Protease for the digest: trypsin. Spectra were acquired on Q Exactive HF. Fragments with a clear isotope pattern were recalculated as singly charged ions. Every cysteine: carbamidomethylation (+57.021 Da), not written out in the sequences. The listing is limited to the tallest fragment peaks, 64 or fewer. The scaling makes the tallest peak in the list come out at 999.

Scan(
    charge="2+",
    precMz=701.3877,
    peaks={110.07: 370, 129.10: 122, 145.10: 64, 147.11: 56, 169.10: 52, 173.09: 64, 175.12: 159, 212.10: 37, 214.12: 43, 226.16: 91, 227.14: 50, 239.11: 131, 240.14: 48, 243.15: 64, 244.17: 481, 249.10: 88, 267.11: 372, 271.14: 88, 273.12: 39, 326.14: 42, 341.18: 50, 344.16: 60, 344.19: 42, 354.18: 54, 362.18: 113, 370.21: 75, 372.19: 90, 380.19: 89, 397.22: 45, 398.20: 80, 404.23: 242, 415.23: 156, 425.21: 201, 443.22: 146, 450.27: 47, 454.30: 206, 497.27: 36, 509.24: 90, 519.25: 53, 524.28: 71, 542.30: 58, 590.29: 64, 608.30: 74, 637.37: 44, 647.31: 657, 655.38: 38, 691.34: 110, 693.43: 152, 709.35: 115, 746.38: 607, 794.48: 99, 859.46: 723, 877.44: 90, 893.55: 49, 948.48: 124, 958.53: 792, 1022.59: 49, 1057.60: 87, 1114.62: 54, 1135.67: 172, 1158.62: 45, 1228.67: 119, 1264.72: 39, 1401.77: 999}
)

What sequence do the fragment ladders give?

Taking the precursor at m/z 701.3877 with its charge of 2+, we get a neutral mass of 1400.761 Da.

Stepping through the y ions from the C-terminus, beginning from water plus a proton (19.018):
y1 147.11: +128.09 = K
y2 244.17: +97.06 = P
y4 454.30: +210.13 = a gap consistent with L/I + P
y ion 693.43: +239.13 = a gap of unknown composition
y ion 794.48: +101.05 = T
y ion 893.55: +99.07 = V
y ion 1022.59: +129.04 = E
y ion 1135.67: +113.08 = L/I
y ion 1264.72: +129.05 = E
Between the last y ion and the whole peptide (MH+): 137.05 = H

Here is the b series, read from the N-terminus and starting from a proton (1.007):
b2 267.11: +266.10 = a gap consistent with E + H
b3 380.19: +113.08 = L/I
b4 509.24: +129.05 = E
b5 608.30: +99.06 = V
b6 709.35: +101.05 = T
b8 877.44: +168.09 = a gap consistent with A + P
b9 948.48: +71.04 = A
b11 1158.62: +210.14 = a gap consistent with L/I + P
From the final b ion to the whole peptide (MH+ minus water): 225.14 = a gap consistent with K + P

These singly charged ions give only part of the sequence: HELEVT(168.09 Da)A(210.14 Da)PK. Read L as L or I.

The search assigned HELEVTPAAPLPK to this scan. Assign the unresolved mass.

PA weighs 168.090, for the gap of 168.09.
PL weighs 210.137, for the gap of 210.14.
Its calculated mass is 1400.766 Da, and the precursor gives 1400.761.

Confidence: confident, 99%
Interpreted peaks:
- precursor, 1401.77
- y2, 244.17
- b2, 267.11
- H immonium, 110.07
- y4, 454.30
- y11, 1135.67
- y7, 693.43
- a2, 239.11
- b9, 948.48
- y1-H2O, 129.10
- b6, 709.35
- b3-H2O, 362.18
- b6-H2O, 691.34
- y8, 794.48
- y2-H2O, 226.16
- b8, 877.44
- b4, 509.24
- b3, 380.19
- b2-H2O, 249.10
- b5, 608.30
- b5-H2O, 590.29
- y1, 147.11
- y2-NH3, 227.14
- y9, 893.55
- y10, 1022.59
- internal PAA, 240.14
- internal PAAPL, 450.27
- b11, 1158.62
- y12, 1264.72